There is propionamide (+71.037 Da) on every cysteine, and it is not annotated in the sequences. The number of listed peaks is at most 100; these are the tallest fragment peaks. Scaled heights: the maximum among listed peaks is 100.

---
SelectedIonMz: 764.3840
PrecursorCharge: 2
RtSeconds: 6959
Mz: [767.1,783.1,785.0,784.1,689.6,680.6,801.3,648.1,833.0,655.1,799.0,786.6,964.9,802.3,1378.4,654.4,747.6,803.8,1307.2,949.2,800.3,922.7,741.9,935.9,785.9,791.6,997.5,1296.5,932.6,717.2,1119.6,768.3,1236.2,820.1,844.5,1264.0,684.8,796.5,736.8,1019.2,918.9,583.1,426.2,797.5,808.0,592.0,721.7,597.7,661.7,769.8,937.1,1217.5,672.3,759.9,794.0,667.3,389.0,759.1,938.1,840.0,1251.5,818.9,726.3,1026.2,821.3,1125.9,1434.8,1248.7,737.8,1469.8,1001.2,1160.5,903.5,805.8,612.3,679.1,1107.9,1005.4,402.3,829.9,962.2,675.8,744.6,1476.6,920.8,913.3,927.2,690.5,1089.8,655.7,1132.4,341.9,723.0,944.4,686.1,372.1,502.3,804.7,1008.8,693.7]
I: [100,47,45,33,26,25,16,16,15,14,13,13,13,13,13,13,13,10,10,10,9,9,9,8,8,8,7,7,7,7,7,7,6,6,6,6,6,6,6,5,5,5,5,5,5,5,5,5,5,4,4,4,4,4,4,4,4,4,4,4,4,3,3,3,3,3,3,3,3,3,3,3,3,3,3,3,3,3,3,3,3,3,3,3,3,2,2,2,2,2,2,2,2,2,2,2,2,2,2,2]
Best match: TMTDAAVAAIYKAAM
Confidence: leaning, 80%
Runners-up: none found
Ion assignments:
- 583.1: y5
- 767.1: y7
- 648.1: y13(2+)
- 1307.2: b13
- 1378.4: b14
- 689.6: b14(2+)
- 679.1: y6-17
- 927.2: b10-18

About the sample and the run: The sample was prepared from Desulfovibrio falkowii. Tests whether Desulfovibrio desulfuricans strain G11 fixes CO2 through the reductive glycine pathway. Label-free proteomes of cells grown autotrophically (H2/CO2/sulphate) were compared with cells grown heterotrophically with added acetate (acetate/H2/CO2/sulphate), in biological replicates; only two heterotrophic runs are in this set. Experimental condition: strain: G11 (DSM 7057); material: cells; medium: heterotrophic (acetate/H2/CO2/sulphate); time: late exponential phase. The proteins underwent trypsin digestion. Run on LTQ Orbitrap, fragmented with CID. Expect fragment mass errors of up to 0.5 m/z.